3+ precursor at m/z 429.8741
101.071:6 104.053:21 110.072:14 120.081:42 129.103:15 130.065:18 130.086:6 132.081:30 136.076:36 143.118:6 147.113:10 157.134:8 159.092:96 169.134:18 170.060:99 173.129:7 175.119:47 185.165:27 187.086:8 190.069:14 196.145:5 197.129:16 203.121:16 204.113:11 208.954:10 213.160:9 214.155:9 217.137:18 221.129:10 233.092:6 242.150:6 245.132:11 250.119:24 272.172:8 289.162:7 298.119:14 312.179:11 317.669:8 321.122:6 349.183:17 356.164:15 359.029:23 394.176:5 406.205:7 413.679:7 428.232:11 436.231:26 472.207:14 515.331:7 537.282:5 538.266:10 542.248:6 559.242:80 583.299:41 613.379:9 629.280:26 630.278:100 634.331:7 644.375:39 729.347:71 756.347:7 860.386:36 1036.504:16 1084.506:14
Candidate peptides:
1. WQLMVASC(cam)HR - 0.99
Chemical formula: C55H86N18O14S2 | Theoretical neutral mass: 1286.6012 Da | Mass error: -0.6 ppm | Share of listed intensity explained: 44% | Protein: Intraflagellar transport protein IFT88, putative (Tb11.55.0006, Q386Y0) | Location: 655-664 | Residues whose order the peaks leave open: W1-L3
Matched peaks:
imm Q	101.071
imm M	104.053
imm H	110.072
imm W	159.092
y1+	175.119
int. QL-CO	214.155
int. LM-CO	217.137
int. QL	242.150
int. LM	245.132
b2-NH3+	298.119
y2+	312.179
b3+	428.232
y3+	472.207
b4-NH3+	542.248
y4+	559.242
y5+	630.278
y6+	729.347
y7+	860.386
y9-NH3+	1084.506

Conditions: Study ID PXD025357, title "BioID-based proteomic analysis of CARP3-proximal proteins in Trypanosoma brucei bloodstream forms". The specimen is from Trypanosoma brucei. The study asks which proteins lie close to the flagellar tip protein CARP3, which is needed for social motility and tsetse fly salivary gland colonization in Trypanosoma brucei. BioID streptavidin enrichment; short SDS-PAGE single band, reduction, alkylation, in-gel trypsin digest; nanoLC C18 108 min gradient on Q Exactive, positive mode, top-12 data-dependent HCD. Sample details: material: cells; time: bloodstream form. Peptides were generated by digestion with trypsin. Spectrometer: Q Exactive. Charge deconvolution was applied to those fragments whose charge was readable.